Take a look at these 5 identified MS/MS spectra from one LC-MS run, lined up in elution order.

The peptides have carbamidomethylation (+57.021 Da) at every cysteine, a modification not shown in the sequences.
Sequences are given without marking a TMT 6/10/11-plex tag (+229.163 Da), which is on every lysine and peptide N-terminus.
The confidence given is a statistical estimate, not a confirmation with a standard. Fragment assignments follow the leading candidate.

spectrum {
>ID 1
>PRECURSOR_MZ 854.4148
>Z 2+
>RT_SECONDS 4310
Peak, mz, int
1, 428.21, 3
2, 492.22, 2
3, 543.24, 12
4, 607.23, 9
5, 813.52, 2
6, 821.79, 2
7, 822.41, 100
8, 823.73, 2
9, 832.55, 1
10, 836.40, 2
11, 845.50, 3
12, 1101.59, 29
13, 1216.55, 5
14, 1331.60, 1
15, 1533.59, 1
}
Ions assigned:
  1101.59 y9
  1216.55 y10 +D
  1331.60 y11 +D
  492.22 b2 +M[Oxidation]D
  607.23 b3 +D
  1533.59 b11
  543.24 y9-NH3++
  845.50 p-H2O++
Putative peptide: M[Oxidation]DDPTVNWSIER (0.90)
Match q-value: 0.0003 | Residues the ladder does not order: P4-E11

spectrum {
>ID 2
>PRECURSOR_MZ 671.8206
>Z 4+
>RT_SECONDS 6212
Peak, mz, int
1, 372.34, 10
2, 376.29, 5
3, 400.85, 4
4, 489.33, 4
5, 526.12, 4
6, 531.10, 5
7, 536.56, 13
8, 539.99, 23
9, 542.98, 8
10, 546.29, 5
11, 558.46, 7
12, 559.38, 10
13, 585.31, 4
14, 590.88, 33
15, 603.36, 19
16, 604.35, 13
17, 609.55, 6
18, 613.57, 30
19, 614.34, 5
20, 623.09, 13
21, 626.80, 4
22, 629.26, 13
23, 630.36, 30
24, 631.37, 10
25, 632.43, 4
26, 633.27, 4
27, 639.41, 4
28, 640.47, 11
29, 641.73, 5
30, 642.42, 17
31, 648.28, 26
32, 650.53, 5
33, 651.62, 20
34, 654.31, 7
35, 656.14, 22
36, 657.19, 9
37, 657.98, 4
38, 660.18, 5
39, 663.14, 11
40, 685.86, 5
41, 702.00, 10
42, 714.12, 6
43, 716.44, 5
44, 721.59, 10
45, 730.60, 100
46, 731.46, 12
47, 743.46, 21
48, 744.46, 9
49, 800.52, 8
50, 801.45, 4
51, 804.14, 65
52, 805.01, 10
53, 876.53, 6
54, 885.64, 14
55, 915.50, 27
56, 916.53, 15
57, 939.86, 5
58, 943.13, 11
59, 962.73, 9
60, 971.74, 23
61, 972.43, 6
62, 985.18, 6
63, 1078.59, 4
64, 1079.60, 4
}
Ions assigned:
  489.33 y4
  546.29 y5 +G
  603.36 y6 +G
  716.44 y7 +I
  542.98 y10++ +HAC
  702.00 y13++ +ASC
  730.60 y14++ +G
  804.14 y15++ +M[Oxidation]
  536.56 y15+++
  885.64 y16++ +Y
  590.88 y16+++
  943.13 y17++ +D
  629.26 y17+++
  971.74 y18++ +G
  559.38 b3 +VVM
  630.36 b4 +A
  743.46 b5 +L
  800.52 b6 +G
  915.50 b7 +D
  1078.59 b8 +Y
  985.18 b16++
  585.31 y6-H2O
  623.09 y11++ or y17-H2O+++
  631.37 b4 iso1
  744.46 b5 iso1
  801.45 b6 iso1
  916.53 b7 iso1
Putative peptide: VVMALGDYM[Oxidation]GASCHACIGGTNVR (0.99)
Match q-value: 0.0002 | Residues the ladder does not order: V1-M3, A11-C13, H14-C16, T20-R23

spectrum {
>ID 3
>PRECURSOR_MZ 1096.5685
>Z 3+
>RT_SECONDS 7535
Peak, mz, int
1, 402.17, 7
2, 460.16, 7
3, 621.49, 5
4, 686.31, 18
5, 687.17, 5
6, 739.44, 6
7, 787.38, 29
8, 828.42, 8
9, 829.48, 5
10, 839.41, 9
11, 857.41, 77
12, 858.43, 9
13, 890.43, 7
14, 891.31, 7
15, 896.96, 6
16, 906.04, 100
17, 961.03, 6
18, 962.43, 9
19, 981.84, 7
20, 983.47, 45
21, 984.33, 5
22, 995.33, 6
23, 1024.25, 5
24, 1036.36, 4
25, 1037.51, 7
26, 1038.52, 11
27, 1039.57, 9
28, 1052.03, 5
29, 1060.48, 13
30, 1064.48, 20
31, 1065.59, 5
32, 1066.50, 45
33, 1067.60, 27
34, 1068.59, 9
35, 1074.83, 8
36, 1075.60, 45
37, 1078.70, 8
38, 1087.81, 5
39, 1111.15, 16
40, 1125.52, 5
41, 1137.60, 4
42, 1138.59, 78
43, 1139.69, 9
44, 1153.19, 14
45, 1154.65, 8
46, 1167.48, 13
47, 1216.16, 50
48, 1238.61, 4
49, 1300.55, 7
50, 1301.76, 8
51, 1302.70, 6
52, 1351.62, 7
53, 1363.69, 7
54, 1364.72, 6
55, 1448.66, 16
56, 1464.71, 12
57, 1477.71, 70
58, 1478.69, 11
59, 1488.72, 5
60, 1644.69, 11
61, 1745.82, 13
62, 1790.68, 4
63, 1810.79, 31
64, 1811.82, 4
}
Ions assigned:
  460.16 y4
  686.31 y6 +PE
  787.38 y7 +T
  983.47 y9 +PV
  1810.79 y17
  906.04 y17++
  962.43 y18++ +L
  1075.60 y20++ +PE
  1111.15 y21++ +A
  1167.48 y22++ +I
  1216.16 y23++ +P
  1138.59 b9
  1364.72 b11 +PE
  1477.71 b12 +L
  1153.19 b20++
  1301.76 b23++ +PVT
  896.96 y17-H2O++
  1066.50 y20-H2O++
  839.41 b6-H2O
  857.41 b6 or y16++
  687.17 y6 iso1
  984.33 y9 iso1
  1139.69 b9 iso1
  1478.69 b12 iso1
  1811.82 y17 iso1
Putative peptide: NPESTVPIAPELPPSTSTEQPVTPEPTSR (0.90)
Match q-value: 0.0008 | Residues the ladder does not order: N1-V6, P10-E11, P13-Q20, P21-V22, P24-E25, P26-R29

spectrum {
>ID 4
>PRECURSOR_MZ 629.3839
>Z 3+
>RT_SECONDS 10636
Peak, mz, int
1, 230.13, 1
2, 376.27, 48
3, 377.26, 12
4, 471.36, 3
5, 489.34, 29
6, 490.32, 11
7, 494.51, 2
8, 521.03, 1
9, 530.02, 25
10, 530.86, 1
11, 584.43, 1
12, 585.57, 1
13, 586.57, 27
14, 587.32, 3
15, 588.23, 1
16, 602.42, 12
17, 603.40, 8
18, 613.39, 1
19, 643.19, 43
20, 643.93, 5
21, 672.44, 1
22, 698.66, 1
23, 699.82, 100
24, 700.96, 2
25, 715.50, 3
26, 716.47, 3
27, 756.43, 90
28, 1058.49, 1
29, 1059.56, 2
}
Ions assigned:
  376.27 y1 +K
  489.34 y2 +L
  602.42 y3 +L
  715.50 y4 +L
  494.51 b7++
  1058.49 b8 +A
  530.02 b8++
  586.57 b9++ +L
  643.19 b10++ +L
  699.82 b11++ +L
  756.43 b12++ +L
  471.36 y2-H2O
  377.26 y1 iso1
  490.32 y2 iso1
Putative peptide: SQEIDGQALLLLK (0.90)
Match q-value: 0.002 | Residues the ladder does not order: S1-Q7

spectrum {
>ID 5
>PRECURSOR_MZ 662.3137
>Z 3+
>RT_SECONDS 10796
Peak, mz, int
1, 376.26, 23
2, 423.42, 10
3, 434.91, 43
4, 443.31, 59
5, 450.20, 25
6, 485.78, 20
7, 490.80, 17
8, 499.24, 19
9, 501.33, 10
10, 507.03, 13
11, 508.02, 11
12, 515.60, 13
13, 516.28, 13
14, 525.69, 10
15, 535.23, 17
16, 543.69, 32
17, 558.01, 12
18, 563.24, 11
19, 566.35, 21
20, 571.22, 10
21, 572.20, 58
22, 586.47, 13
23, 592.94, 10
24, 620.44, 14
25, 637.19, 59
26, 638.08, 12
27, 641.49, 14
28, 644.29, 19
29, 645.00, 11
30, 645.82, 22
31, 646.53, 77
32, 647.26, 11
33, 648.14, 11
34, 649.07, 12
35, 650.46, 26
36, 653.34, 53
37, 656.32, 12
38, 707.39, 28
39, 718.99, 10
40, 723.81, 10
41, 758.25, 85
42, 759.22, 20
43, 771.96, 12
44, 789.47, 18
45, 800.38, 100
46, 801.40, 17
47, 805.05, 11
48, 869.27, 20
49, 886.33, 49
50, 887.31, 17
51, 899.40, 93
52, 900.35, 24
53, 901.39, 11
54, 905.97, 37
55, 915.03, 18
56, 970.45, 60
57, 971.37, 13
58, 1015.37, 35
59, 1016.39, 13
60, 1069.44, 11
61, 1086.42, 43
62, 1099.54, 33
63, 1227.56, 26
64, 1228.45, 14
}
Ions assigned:
  443.31 y3 +MHR
  572.20 y4 +E
  758.25 y5 +W
  886.33 y6 +Q
  1015.37 y7 +E
  1086.42 y8 +A
  543.69 y8++
  805.05 y12++
  637.19 b3 +FME
  800.38 b4 +Y
  899.40 b5 +V
  970.45 b6 +A
  485.78 b6++
  1099.54 b7 +E
  1227.56 b8 +Q
  707.39 b9++ +W
  771.96 b10++ +E
  905.97 b12++ +MH
  1069.44 y8-NH3
  450.20 y10+++ or b5++
  656.32 p-H2O+++
  638.08 b3 iso1
  759.22 y5 iso1
  801.40 b4 iso1
  887.31 y6 iso1
  900.35 b5 iso1
  971.37 b6 iso1
  1016.39 y7 iso1
  1228.45 b8 iso1
Putative peptide: FMEYVAEQWEMHR (0.99)
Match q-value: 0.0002 | Residues the ladder does not order: M2-E3, M11-H12

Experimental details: Sample organism: Homo sapiens. Conditions of this sample: run type: fraction series; strain: Jurkat; material: cells; health: T-cell acute lymphoblastic leukemia cell line; time: 4 hours; tmt channels: vehicle (DMSO) x3, ALV1 1 µM, ALV2 1 µM; fraction: 5. Proteins were cut into peptides with trypsin. Mass spectrometer Orbitrap Fusion Lumos, fragmentation CID. Low-resolution MS/MS; allow 0.5 m/z on fragment masses.